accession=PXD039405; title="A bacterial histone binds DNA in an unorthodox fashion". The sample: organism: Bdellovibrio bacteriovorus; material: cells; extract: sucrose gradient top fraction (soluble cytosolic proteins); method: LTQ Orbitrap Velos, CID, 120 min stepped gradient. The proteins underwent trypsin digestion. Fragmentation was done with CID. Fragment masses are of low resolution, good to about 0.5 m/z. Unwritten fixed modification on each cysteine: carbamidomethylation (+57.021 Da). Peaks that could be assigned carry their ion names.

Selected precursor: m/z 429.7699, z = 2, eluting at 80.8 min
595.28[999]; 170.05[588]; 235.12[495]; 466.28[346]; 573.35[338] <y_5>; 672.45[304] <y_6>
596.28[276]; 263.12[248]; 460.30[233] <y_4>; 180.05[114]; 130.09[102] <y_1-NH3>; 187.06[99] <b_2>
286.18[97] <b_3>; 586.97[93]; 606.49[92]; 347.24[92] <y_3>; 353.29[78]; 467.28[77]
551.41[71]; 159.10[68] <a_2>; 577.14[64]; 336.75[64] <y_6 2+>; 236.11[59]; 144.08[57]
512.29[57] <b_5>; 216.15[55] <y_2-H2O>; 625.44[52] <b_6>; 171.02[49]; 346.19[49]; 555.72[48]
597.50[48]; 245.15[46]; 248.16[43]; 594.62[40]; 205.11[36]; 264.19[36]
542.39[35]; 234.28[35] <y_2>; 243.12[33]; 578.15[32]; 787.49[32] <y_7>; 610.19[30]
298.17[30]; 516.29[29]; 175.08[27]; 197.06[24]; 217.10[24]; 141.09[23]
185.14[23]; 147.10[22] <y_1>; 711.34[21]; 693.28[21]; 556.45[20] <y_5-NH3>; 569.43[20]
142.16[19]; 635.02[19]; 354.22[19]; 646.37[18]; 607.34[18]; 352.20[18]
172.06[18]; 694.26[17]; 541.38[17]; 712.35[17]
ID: ADVLILSK
ID confidence: 0.99
Molecular formula: C39H71N9O12
Calculated mass: 857.5222 Da
Intensity explained: 27%
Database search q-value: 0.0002
Source protein: Tetraacyldisaccharide 4'-kinase (lpxK, Q6MMX4)
Species: Bdellovibrio bacteriovorus
Order taken from the database: none